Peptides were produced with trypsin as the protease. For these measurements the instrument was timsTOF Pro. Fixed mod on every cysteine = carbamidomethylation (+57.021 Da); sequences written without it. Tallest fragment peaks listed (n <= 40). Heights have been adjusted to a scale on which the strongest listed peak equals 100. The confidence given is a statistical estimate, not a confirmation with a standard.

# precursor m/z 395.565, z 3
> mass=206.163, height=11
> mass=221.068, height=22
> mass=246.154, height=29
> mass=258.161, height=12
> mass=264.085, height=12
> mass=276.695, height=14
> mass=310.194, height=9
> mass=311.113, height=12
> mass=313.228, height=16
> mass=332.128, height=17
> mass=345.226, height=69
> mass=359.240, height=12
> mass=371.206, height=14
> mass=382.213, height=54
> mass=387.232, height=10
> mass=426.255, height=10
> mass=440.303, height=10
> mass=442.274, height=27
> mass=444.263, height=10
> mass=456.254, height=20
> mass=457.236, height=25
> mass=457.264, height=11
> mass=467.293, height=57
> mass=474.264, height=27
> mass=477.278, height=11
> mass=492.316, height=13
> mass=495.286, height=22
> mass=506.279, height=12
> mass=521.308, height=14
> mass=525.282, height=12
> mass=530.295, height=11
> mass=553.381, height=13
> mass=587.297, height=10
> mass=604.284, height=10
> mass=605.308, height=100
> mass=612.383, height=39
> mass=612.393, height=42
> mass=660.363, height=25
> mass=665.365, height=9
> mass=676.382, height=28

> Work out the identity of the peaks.
345.226 y3+ +AVR, 474.264 y4+ +E, 605.308 y5+ +M, 313.228 b3+ +LKA, 467.293 b5+ +PG, 456.254 b9++, 457.236 y4-NH3+, 587.297 y5-H2O+, 332.128 int MEA

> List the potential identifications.
1. LKAPGIMEAVR [near certain, 99%]

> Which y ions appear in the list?
y3, y4 and y5.

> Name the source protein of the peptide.
UDP-N-acetylglucosamine 4,6-dehydratase/UDP-D-quinovosamine 4-dehydrogenase (CCNA_03316, A0A0H3CEK5), residues 565 to 575.

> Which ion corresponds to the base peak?
At m/z 605.308: y5+, corresponding to the last 5 residues (MEAVR), charge 1+.